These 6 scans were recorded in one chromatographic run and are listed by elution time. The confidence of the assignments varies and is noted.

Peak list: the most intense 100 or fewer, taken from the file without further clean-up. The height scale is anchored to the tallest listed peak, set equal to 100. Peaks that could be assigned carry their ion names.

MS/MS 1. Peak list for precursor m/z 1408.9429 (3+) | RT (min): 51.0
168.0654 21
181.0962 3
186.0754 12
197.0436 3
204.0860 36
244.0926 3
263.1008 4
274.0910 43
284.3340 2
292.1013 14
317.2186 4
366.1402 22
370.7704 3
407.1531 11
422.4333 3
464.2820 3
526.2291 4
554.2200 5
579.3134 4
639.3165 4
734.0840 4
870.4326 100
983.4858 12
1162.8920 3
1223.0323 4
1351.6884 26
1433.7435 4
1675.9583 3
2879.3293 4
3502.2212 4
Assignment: unassigned

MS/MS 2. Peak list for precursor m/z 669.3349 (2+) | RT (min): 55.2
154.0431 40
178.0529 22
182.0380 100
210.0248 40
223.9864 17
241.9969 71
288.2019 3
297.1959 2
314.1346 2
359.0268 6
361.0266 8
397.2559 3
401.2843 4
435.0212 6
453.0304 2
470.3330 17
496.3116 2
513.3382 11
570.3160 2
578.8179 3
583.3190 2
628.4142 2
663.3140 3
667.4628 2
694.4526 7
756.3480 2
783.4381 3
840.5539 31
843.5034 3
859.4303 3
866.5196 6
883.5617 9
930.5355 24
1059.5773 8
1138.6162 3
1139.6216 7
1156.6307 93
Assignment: not identified

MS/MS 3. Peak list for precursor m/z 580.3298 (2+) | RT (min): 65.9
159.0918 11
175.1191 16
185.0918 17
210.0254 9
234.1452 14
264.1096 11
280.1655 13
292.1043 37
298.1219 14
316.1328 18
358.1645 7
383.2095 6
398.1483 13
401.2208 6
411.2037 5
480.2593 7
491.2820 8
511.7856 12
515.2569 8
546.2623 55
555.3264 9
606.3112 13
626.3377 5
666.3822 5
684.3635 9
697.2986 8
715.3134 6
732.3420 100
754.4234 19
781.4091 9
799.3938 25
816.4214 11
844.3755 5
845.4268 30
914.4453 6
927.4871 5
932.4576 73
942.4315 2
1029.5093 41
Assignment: no confident match
Part of the spectrum fits: MPSIWGQGER [z=2] - 175.1191 is y_1; 316.1328 is b_3; 546.2623 is y_5; 732.3420 is y_6; 845.4268 is y_7; 932.4576 is y_8; 1029.5093 is y_9

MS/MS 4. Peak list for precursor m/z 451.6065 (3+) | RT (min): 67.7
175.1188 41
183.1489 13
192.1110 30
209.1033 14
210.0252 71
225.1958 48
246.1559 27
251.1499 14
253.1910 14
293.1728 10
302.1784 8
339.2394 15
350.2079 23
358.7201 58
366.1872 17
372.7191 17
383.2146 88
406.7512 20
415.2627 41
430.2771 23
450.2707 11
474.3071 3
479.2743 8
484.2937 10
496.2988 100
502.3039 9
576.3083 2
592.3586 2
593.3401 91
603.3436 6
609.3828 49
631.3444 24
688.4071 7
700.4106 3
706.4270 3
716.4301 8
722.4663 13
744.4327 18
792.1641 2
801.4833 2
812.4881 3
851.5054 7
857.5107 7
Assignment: not identified

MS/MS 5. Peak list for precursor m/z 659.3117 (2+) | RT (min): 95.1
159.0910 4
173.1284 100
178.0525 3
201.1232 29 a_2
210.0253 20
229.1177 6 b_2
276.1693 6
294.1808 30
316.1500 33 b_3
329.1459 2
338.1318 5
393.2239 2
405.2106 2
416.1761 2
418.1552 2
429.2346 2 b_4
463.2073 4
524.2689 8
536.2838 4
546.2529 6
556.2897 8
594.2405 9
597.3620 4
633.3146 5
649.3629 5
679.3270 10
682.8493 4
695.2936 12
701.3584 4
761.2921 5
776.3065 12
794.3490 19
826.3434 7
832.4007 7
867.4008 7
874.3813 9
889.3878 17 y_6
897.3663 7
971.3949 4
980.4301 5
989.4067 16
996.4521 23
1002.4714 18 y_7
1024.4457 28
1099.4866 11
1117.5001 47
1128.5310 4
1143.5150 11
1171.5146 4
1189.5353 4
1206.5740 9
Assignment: EVSLYDC[Carbamidomethyl]IYR
Est. probability: 70%
Competing matches: none

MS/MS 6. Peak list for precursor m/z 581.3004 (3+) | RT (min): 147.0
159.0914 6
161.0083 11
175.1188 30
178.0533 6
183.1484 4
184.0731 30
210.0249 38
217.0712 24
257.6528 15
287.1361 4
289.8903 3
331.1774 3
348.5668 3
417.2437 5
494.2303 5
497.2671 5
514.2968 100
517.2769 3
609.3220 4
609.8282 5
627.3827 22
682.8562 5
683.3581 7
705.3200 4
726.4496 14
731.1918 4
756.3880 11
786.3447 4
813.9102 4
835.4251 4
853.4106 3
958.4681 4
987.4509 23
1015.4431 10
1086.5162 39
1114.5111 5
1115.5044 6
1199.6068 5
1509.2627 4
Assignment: no peptide assigned

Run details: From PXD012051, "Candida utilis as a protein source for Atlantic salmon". Taxonomy: Salmo salar. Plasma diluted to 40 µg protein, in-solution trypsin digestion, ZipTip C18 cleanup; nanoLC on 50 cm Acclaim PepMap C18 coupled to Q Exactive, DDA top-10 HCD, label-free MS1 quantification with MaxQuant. Recorded for this sample: material: blood plasma. Proteolysis was carried out with trypsin. Source instrument: Q Exactive.